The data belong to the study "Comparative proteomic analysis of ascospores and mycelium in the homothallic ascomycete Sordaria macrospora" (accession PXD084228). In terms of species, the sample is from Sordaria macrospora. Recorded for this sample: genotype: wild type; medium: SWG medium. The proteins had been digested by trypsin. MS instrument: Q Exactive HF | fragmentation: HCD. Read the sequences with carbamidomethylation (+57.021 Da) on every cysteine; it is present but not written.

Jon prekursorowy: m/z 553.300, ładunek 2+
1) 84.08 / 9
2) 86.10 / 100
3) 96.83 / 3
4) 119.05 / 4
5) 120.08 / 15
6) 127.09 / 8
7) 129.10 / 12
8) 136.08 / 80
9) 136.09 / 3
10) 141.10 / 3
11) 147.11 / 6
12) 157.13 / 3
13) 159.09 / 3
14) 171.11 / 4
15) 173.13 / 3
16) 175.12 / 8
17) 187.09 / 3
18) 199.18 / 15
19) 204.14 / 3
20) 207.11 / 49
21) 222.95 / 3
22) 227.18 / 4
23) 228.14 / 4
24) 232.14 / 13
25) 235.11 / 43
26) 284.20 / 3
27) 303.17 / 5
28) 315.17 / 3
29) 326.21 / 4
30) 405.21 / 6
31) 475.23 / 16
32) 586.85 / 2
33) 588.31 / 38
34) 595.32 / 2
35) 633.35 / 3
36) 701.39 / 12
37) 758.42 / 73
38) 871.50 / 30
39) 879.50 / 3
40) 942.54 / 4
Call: YAIGILNEGR, probability 90%
Mods: none; Chemical formula: C49H80N14O15; Backbone bonds with an ion: 8 of 9; Protein match: short-chain 2-methylacyl-CoA dehydrogenase (SMACR_04665, A0A8S8ZVA9); Taxon: Sordaria macrospora; Precursor neutral mass: 1104.585 Da; Residues the ladder does not order: N7-E8
Marked peaks:
imm L/I	86.10
imm Y	136.08
int IG	171.11
y1	175.12
int IL-28	199.18
a2	207.11
int IL	227.18
int LN	228.14
y2	232.14
b2	235.11
int IGI	284.20
b4	405.21
y4	475.23
y5	588.31
y6	701.39
y7	758.42
y8	871.50
y9	942.54